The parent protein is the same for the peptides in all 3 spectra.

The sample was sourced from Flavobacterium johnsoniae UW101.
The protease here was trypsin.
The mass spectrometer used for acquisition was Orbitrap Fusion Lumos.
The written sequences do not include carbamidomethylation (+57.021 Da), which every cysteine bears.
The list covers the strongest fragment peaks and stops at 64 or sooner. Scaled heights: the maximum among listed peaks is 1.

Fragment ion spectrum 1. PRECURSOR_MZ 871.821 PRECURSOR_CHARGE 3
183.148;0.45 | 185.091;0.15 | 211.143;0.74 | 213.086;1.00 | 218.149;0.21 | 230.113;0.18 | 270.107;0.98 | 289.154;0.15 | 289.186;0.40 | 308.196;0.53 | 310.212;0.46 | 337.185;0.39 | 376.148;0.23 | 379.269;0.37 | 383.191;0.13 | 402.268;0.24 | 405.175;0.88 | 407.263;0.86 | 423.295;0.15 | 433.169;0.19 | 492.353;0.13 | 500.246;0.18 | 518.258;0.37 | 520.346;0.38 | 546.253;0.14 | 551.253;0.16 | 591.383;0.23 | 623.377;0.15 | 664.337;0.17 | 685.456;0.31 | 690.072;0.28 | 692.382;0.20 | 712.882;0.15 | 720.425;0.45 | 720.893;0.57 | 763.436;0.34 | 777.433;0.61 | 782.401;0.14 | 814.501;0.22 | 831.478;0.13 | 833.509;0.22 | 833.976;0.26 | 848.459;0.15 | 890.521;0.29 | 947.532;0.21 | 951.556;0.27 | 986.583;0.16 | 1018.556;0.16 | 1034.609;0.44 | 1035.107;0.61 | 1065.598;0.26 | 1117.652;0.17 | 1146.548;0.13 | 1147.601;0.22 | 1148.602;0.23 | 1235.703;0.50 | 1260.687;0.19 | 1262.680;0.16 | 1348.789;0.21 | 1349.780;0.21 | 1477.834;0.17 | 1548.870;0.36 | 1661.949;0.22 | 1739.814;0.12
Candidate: IGPDYPPLVIAEIGINHEGLLIAAK
Estimated probability: 0.98
Assignments: y2 218.149, int. GPD 270.107, y3 289.186, int. PPL 308.196, int. PLV 310.212, int. PDY 376.148, b4 383.191, y4 402.268, int. PPLV 407.263, int. PLVI 423.295, int. GPDY 433.169, a5 518.258, int. PPLVI 520.346, b5 546.253, int. PPLVIA 591.383, int. PLVIAE 623.377, y7 685.456, y8 814.501, y16^2 831.478, y9 951.556, y20^2 1034.609, y20^2 iso1 1035.107, b10 1065.598, y12 1235.703, y13 1348.789, y14 1477.834, b15 1548.870, y16 1661.949

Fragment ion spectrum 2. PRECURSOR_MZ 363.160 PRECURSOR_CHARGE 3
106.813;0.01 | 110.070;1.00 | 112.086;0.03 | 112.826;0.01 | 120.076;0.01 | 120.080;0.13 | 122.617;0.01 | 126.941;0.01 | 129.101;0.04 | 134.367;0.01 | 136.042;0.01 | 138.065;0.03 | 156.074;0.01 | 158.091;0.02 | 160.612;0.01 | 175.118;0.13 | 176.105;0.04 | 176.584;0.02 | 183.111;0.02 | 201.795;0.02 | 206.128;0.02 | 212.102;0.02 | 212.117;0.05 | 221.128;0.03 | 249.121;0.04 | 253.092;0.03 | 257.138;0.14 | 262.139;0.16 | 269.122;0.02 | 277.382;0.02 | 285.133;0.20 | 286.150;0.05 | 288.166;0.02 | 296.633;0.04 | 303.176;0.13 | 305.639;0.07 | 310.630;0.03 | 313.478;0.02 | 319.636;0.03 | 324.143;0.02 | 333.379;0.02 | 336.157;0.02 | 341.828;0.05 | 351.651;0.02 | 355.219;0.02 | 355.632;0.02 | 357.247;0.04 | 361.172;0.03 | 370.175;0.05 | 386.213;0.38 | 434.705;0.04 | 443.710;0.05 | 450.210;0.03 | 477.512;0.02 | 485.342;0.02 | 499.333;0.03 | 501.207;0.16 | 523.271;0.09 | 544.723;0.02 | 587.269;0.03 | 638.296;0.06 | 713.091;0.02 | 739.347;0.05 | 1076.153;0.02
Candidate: HFTDHM(ox)QR
Estimated probability: 0.99
Assignments: immonium H 110.070, immonium R-NH3 112.086, immonium F 120.080, y1-NH3 158.091, y1 175.118, int. FT-CO 221.128, int. FT 249.121, int. DH 253.092, a2 257.138, b2 285.133, y2-NH3 286.150, y2 303.176, b5-H2O^2 310.630, b5^2 319.636, p-CH4SO^3 341.828, y5^2 351.651, y3-CH4SO 386.213, y3 450.210, b4 501.207, y4-CH4SO 523.271, y4 587.269, y5-CH4SO 638.296, y6-CH4SO 739.347

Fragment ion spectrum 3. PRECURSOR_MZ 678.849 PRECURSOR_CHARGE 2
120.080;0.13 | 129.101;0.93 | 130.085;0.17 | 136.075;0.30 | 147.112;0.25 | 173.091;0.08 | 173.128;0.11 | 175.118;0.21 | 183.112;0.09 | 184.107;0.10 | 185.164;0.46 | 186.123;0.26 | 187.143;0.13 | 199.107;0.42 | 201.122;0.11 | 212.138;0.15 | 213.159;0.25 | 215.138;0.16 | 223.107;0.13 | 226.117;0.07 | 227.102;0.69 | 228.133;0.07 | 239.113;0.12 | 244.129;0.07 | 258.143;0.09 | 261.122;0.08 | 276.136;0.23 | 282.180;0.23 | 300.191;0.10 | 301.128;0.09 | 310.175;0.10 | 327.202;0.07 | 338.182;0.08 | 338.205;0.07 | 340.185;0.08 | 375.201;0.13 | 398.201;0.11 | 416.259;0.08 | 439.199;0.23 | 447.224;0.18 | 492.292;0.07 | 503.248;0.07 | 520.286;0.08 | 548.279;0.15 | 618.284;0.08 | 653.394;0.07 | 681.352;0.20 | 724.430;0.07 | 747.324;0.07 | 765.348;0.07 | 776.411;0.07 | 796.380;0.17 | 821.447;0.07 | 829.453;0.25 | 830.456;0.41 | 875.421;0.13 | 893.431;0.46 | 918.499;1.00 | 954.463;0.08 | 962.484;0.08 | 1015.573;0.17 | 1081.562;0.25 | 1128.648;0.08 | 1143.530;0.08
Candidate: M(ox)KYPYIEIAGR
Estimated probability: 0.99
Assignments: immonium Y 136.075, y1 175.118, b2-CH4SO 212.138, b2 276.136, b3-CH4SO 375.201, y4 416.259, b3 439.199, int. PYIE 503.248, y7 821.447, y8 918.499, y9 1081.562

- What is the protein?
  N-acetylneuraminate synthase (Fjoh_0305, A5FN74).

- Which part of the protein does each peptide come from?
  MKYPYIEIAGR (1-11), IGPDYPPLVIAEIGINHEGLLIAAK (13-37), HFTDHMQR (235-242).

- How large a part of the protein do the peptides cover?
  Coverage 13% (44/347 residues).